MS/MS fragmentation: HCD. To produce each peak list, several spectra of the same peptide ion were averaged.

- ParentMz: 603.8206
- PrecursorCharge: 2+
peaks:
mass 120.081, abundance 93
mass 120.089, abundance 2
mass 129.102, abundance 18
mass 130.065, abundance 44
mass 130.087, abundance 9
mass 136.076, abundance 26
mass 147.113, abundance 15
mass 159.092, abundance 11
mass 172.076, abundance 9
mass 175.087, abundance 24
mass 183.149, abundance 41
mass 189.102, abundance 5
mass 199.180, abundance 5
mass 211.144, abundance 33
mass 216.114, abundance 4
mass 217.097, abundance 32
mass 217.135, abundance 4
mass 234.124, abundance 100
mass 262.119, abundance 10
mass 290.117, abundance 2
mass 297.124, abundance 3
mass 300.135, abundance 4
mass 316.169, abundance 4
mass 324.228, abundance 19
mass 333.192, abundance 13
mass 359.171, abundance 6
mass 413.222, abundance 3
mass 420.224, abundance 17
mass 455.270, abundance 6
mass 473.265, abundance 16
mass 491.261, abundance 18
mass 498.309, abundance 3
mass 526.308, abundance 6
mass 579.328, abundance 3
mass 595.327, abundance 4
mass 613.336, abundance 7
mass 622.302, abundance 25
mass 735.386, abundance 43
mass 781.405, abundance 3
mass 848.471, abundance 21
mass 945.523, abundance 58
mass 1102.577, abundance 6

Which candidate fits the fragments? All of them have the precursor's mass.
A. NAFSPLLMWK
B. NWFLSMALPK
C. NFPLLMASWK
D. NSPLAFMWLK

Choice C (NFPLLMASWK). b and y ions matched in the spectrum: 2 for A, 1 for B, 11 for C and 1 for D.

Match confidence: 0.99
Matched peaks: 120.081 = imm F, 129.102 = y1-18, 130.087 = y1-17, 147.113 = y1, 159.092 = imm W, 183.149 = PL-28 internal, 211.144 = PL internal, 234.124 = a2, 262.119 = b2, 290.117 = MAS internal, 316.169 = y2-17, 324.228 = PLL internal, 333.192 = y2, 359.171 = b3, 420.224 = y3, 455.270 = PLLM internal, 473.265 = y8^2, 491.261 = y4, 526.308 = PLLMA internal, 613.336 = PLLMAS internal, 622.302 = y5, 735.386 = y6, 848.471 = y7, 945.523 = y8